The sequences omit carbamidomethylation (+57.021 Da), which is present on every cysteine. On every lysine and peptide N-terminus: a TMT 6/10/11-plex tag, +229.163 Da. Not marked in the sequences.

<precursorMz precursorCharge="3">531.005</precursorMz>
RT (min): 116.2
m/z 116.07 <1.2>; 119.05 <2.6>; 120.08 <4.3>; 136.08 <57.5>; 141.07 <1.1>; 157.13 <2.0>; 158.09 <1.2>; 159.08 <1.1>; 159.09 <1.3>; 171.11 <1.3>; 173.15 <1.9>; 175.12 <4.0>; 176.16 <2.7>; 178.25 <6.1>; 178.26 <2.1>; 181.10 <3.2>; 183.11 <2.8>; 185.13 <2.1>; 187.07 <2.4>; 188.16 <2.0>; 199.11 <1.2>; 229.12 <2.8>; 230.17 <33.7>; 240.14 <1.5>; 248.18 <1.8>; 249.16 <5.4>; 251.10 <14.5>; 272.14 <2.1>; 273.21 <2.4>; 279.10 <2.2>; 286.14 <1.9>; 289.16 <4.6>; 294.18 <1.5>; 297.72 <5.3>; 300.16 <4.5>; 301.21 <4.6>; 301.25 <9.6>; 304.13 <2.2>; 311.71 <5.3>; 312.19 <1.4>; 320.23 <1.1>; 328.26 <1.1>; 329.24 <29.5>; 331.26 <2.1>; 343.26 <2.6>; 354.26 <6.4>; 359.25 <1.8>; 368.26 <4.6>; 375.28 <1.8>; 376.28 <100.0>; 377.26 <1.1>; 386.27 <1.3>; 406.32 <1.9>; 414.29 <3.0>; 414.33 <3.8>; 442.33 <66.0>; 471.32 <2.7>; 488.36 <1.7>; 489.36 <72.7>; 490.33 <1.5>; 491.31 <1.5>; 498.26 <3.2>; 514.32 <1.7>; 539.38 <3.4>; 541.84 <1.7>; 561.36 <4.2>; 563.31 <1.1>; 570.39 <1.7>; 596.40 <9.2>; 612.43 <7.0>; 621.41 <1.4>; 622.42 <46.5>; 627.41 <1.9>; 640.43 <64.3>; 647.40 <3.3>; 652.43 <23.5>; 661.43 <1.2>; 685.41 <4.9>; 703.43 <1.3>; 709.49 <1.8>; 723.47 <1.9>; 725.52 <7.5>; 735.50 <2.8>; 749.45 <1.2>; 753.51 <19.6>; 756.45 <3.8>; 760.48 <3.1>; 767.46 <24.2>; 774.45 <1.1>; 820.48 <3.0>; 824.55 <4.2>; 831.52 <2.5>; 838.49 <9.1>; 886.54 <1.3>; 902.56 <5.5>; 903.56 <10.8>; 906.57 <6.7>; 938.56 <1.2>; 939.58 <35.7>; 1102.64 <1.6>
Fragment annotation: {"y1": 376.28, "y2": 489.36, "y3": 652.43, "y4": 767.46, "y5": 838.49, "b1": 329.24, "b2": 442.33, "b3": 539.38, "b4": 640.43, "b5": 753.51, "b6": 824.55, "b7": 939.58, "b8": 1102.64, "y1-17": 359.25, "y4-18": 749.45, "y5-18": 820.48, "b4-18": 622.42, "b5-18": 735.50, "a1": 301.25, "a2": 414.33, "a4": 612.43, "a5": 725.52, "internal LA-28": 157.13, "internal AD-28": 159.08, "internal PT-28": 171.11, "internal PT-18": 181.10, "internal LA": 185.13, "internal AD": 187.07, "internal PT": 199.11, "internal DY-28": 251.10, "internal DY": 279.10, "internal LPT-18": 294.18, "internal LAD": 300.16, "internal LPT": 312.19, "internal PTLAD": 498.26, "immonium Y": 136.08, "intact tag": 230.17}
Candidate: VLPTLADYLK [near certain, 99%]
PTMs: only the fixed ones; Protein: Formate dehydrogenase, alpha subunit (Dhaf_4271, B8FUK6); Location: 688-697; Precursor neutral mass: 1589.993 Da

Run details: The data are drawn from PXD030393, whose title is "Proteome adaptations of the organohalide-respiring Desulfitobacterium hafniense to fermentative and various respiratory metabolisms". The sample was prepared from Desulfitobacterium hafniense DCB-2. Experimental condition: strain: DCB-2; material: cells; extract: OFF-Gel peptide fraction; fraction: 07. enzyme=trypsin. Recorded with HCD fragmentation (instrument: Orbitrap Fusion Lumos).